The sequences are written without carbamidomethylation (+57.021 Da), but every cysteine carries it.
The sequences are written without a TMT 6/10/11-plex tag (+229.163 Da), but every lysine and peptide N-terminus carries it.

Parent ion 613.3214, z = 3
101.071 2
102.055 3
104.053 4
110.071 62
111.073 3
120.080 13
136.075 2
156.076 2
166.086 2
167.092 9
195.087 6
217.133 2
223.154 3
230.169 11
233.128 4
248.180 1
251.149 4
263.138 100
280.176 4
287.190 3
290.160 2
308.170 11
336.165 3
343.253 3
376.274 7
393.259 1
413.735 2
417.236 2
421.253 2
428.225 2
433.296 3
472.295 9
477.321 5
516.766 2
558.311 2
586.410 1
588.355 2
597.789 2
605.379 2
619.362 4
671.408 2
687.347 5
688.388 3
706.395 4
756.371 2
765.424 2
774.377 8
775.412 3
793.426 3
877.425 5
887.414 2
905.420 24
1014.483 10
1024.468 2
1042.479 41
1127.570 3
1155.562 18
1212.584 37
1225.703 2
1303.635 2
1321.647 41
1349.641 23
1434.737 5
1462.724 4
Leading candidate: GPSSESMHLGHLIPF
Match confidence: 0.99
Mods: only the fixed ones
Formula: C80[13C]4H129N20[15N]O23S
Intensity explained: 84%
Cleavages seen: 12 of 14
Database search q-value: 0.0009
Source protein: Tryptophan--tRNA ligase, cytoplasmic (NEMVEDRAFT_v1g217048, A7ST23)
Location: 87-101
Organism: Nematostella vectensis
Peaks accounted for: 102.055 is imm(E), 104.053 is imm(M), 110.071 is imm(H), 111.073 is imm(H) 13C, 120.080 is imm(F), 166.086 is y1, 167.092 is GH-CO internal, 195.087 is GH internal, 223.154 is HL-CO internal, 230.169 is cleaved tag, 251.149 is HL internal, 263.138 is y2, 287.190 is b1, 308.170 is HLG internal, 421.253 is LGHL internal, 558.311 is b4, 597.789 is b10-H2O++, 687.347 is b5, 756.371 is b6-H2O, 774.377 is b6, 877.425 is a7, 887.414 is b7-H2O, 905.420 is b7, 1014.483 is a8, 1024.468 is b8-H2O, 1042.479 is b8, 1127.570 is a9, 1155.562 is b9, 1212.584 is b10, 1321.647 is a11, 1349.641 is b11, 1434.737 is a12, 1462.724 is b12

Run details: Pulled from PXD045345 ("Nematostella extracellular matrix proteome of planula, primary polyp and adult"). Origin (species): Nematostella vectensis. Experimental condition: material: decellularized mesoglea (extracellular matrix). Proteolysis: trypsin. Source instrument: Q Exactive.